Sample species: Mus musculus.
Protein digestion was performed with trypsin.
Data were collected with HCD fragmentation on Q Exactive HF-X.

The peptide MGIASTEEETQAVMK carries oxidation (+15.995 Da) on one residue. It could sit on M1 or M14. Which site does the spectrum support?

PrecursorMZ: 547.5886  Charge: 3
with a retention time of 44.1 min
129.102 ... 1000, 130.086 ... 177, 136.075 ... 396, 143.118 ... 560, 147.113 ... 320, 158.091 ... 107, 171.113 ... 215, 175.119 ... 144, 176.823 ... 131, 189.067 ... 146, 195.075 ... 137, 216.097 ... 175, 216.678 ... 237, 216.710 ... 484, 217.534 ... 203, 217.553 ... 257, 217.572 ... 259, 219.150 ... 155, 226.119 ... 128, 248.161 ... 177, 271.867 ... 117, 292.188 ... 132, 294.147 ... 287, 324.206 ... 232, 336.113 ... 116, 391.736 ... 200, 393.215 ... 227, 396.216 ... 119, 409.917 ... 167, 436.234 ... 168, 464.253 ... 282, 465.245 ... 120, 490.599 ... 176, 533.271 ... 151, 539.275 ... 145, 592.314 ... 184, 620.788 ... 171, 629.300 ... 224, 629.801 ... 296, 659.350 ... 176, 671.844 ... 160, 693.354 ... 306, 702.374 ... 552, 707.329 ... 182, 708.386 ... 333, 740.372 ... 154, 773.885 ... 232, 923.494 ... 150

The site of modification is M14; the peptide is MGIASTEEETQAVM[Oxidation]K. The evidence from y2 at 294.147, y4 at 464.253 and y6 at 693.354 fits M14 and not M1.

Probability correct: 99%
Peaks accounted for: [(129.102, "y1-H2O"), (130.086, "y1-NH3"), (147.113, "y1"), (189.067, "b2"), (294.147, "y2"), (393.215, "y3"), (464.253, "y4"), (592.314, "y5"), (693.354, "y6")]